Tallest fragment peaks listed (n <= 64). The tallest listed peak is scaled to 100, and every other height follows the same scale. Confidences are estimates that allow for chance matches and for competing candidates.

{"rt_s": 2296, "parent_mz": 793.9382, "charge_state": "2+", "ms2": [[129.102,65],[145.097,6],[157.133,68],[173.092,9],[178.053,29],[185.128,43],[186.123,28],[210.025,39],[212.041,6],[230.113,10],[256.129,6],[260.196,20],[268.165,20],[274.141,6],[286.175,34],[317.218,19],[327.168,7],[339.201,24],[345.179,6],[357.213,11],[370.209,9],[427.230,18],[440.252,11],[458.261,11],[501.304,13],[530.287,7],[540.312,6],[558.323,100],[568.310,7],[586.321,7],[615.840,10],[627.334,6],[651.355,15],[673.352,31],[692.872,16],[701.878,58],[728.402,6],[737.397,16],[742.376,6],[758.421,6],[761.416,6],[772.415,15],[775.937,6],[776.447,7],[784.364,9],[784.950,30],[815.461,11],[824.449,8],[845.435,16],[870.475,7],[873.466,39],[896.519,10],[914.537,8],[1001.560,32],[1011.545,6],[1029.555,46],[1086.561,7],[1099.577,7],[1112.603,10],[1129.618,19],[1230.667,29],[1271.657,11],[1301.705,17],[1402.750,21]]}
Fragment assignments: internal TA-CO 145.097, a2 157.133, internal TA 173.092, b2 185.128, internal GK 186.123, internal TQ 230.113, internal TAT-H2O 256.129, y2 260.196, b3-H2O 268.165, internal TAT 274.141, b3 286.175, y3 317.218, b4-H2O 339.201, b4 357.213, internal PSGK 370.209, b5-H2O 440.252, b5 458.261, y5 501.304, y6-H2O 540.312, y6 558.323, b6-H2O 568.310, b6 586.321, y12²⁺ 615.840, y13²⁺ 651.355, y7 673.352, y14-H2O²⁺ 692.872, y14²⁺ 701.878, y15²⁺ 758.421, y8 772.415, b8 815.461, y9 873.466, b9-H2O 896.519, b9 914.537, y10 1001.560, b10-H2O 1011.545, b10 1029.555, y11 1129.618, y12 1230.667, y13 1301.705, y14 1402.750
Best hit: AITATQKTVDGPSGKL (99%)
Modified residues: none
Formula: C68H119N19O24
Calculated mass: 1585.8675 Da
Matched intensity: 72%
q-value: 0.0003
Protein: Glyceraldehyde-3-phosphate dehydrogenase (GAPDH, P04406)
Location: 180-195
Taxon: Homo sapiens
Cleavage: one end was not made by the enzyme

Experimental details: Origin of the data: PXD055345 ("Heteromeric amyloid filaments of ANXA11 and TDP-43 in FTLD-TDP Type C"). In terms of species, the sample is from Homo sapiens. Sample conditions: material: prefrontal cortex, sarkosyl-insoluble filament extract; clinical group: FTLD-TDP type C; extract: sarkosyl-insoluble, chymotrypsin digest; fraction: 2. Proteins were cut into peptides with chymotrypsin. Instrument used: Q Exactive Plus. Fragmentation used: HCD.